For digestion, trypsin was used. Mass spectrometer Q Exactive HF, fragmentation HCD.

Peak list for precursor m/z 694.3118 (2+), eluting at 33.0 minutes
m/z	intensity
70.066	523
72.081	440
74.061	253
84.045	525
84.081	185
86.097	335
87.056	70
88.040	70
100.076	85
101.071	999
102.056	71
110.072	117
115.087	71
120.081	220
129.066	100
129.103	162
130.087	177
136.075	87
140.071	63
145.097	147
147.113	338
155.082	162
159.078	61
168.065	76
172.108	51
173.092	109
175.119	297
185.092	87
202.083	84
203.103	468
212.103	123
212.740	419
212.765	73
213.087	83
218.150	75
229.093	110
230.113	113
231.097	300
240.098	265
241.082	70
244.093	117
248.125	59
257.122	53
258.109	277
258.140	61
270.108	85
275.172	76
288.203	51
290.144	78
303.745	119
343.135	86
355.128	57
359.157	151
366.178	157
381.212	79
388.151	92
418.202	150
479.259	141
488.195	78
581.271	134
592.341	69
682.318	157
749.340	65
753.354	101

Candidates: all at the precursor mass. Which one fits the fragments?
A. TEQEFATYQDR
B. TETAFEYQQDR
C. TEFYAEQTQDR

Answer: A

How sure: confident
What each peak is: 101.071 is imm(Q), 84.045 is imm(E-H2O), 203.103 is a(2), 231.097 is b(2), 175.119 is y(1), 74.061 is a(1), 120.081 is imm(F), 682.318 is y(5), 359.157 is b(3), 418.202 is y(3), 581.271 is y(4), 753.354 is y(6), 136.075 is imm(Y), 213.087 is b(2)-H2O, 290.144 is y(2), 488.195 is b(4), 102.056 is imm(E), 88.040 is imm(D)